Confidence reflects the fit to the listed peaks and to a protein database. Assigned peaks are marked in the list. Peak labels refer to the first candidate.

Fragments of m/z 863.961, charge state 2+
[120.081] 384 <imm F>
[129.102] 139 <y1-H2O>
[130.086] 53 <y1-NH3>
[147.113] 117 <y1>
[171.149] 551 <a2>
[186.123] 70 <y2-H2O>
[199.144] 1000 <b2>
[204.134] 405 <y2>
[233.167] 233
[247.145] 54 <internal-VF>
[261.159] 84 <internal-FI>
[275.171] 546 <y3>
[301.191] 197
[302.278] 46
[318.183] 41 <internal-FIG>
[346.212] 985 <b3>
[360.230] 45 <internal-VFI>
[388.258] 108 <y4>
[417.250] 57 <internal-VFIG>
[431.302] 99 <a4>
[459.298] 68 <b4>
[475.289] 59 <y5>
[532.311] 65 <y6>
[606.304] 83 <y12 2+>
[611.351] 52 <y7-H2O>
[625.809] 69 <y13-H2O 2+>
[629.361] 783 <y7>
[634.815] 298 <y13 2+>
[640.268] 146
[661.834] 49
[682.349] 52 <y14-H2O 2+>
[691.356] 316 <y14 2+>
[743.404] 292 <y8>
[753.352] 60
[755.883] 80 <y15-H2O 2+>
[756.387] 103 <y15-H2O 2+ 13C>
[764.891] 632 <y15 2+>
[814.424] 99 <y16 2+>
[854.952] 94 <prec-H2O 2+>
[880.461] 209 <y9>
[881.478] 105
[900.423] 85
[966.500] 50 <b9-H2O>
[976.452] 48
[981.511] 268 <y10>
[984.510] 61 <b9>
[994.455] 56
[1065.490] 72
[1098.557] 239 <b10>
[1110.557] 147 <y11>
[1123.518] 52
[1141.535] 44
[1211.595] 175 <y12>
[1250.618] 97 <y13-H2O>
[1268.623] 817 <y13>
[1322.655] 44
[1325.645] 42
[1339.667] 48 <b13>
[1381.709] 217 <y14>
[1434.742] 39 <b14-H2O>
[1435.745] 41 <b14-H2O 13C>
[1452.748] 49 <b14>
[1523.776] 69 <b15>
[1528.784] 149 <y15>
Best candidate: VVFIGTETHNPGSIAGK, probability 0.99
Modified residues: none
Chemical formula: C77H123N21O24
Cleavages seen: 16 of 16
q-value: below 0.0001
Measured neutral mass: 1725.907 Da
Order taken from the database: none

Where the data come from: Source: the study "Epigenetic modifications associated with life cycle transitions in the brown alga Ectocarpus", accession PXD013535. In terms of species, the sample is from Ectocarpus siliculosus. Sample conditions: strain: Ec32; material: histones from isolated nuclei; extract: acid-extracted histones, SDS-PAGE gel band, protease digest. The proteins had been digested by trypsin. The instrument was Q Exactive HF-X, and the fragmentation method was HCD.